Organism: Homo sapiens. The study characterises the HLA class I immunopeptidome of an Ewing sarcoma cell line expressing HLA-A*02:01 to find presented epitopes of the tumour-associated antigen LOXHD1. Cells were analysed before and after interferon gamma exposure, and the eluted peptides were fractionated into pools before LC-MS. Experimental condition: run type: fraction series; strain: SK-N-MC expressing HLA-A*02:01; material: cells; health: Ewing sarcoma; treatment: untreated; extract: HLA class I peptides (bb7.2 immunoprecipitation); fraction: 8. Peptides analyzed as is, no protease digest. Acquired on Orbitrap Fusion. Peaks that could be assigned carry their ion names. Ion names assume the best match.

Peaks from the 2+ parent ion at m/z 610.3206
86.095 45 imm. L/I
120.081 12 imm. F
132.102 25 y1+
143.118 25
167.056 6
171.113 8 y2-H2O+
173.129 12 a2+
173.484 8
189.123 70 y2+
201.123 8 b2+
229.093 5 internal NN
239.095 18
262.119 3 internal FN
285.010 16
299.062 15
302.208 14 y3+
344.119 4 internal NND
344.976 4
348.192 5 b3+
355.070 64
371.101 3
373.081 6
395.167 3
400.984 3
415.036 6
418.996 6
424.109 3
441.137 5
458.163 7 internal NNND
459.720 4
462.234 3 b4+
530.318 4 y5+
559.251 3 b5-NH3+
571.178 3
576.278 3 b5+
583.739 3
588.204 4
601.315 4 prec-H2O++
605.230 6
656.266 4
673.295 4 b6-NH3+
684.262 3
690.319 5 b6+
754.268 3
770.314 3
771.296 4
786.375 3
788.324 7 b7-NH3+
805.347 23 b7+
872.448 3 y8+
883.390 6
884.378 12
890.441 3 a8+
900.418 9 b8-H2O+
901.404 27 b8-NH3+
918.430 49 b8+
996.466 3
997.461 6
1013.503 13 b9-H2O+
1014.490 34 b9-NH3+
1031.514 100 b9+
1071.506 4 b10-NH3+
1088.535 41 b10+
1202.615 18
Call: SLFNNNDLIGL
How sure: 0.99
PTMs: none
Theoretical neutral mass: 1218.6245 Da
Share of listed intensity explained: 67%
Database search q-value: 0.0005
Observed mass: 1218.627 Da